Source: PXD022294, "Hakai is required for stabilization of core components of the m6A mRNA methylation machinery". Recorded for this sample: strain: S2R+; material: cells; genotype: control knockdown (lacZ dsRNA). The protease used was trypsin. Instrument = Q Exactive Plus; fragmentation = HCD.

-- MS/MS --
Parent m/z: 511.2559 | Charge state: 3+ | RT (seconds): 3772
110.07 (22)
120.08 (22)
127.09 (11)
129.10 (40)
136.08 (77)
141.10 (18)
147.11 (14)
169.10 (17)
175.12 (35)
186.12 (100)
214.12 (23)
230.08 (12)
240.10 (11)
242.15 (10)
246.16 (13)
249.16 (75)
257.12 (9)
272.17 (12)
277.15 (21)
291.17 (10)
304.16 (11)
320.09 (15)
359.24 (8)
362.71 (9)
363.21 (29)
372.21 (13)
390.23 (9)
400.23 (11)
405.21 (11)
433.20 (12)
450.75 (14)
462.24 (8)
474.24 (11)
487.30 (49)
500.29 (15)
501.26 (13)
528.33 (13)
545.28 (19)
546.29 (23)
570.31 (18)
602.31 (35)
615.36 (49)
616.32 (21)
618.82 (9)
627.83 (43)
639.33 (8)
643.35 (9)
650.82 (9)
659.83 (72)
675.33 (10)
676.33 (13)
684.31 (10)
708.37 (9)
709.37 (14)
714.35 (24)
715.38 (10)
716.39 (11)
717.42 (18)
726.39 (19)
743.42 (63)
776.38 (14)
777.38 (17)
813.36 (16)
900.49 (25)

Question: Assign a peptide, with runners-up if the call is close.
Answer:
1. NVDGM[+15.9949]VGSLDKQPR (0.99)

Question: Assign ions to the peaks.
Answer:
175.12	y1 +R
272.17	y2 +P
400.23	y3 +Q
528.33	y4 +K
643.35	y5 +D
900.49	y8 +GSL
450.75	y8^2
500.29	y9^2 +V
602.31	y11^2 +GM[+15.9949]
659.83	y12^2 +D
709.37	y13^2 +V
214.12	b2 +NV
570.31	y11-CH4SO^2
627.83	y12-CH4SO^2
650.82	y12-H2O^2
186.12	a2
320.09	int(DGM[+15.9949])